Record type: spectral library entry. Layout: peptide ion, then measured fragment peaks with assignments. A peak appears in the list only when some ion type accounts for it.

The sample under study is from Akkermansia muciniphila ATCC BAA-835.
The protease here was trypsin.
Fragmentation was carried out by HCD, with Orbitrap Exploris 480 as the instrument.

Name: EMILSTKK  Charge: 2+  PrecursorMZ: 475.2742
102.055 : 11 "a1"; 104.053 : 4 "immonium M"; 129.102 : 69 "y1-H2O"; 130.086 : 9 "y1-NH3"; 147.113 : 19 "y1"; 199.180 : 7 "int IL-CO"; 212.139 : 5 "int TK-H2O"; 227.175 : 4 "int IL"; 230.150 : 12 "int TK"; 233.095 : 48 "a2"
243.079 : 9 "b2-H2O"; 261.090 : 32 "b2"; 275.208 : 11 "y2"; 317.181 : 6 "int STK"; 345.233 : 9 "y6^2"; 356.163 : 20 "b3-H2O"; 374.172 : 7 "b3"; 376.257 : 14 "y3"; 410.751 : 5 "y7^2"; 463.288 : 82 "y4"
466.269 : 47 "p-H2O^2"; 469.246 : 4 "b4-H2O"; 558.361 : 9 "y5-H2O"; 576.372 : 100 "y5"; 689.457 : 69 "y6"
Conf.: near certain

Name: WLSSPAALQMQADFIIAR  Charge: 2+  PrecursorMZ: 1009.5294
101.071 : 27 "immonium Q"; 120.081 : 84 "immonium F"; 159.092 : 45 "immonium W"; 175.119 : 54 "y1"; 240.135 : 32 "int PAA"; 272.174 : 100 "a2"; 300.171 : 36 "b2"; 619.404 : 26 "y5"; 772.914 : 25 "y14^2"; 773.417 : 37 "y14^2+i"
805.446 : 22 "y7"; 933.515 : 31 "y8"; 1001.001 : 23 "p-NH3^2"; 1064.549 : 50 "y9"; 1175.610 : 22 "y10-NH3"; 1192.621 : 74 "y10"; 1305.695 : 47 "y11"; 1376.742 : 25 "y12"; 1377.746 : 25 "y12+i"; 1544.833 : 48 "y14"
Conf.: near certain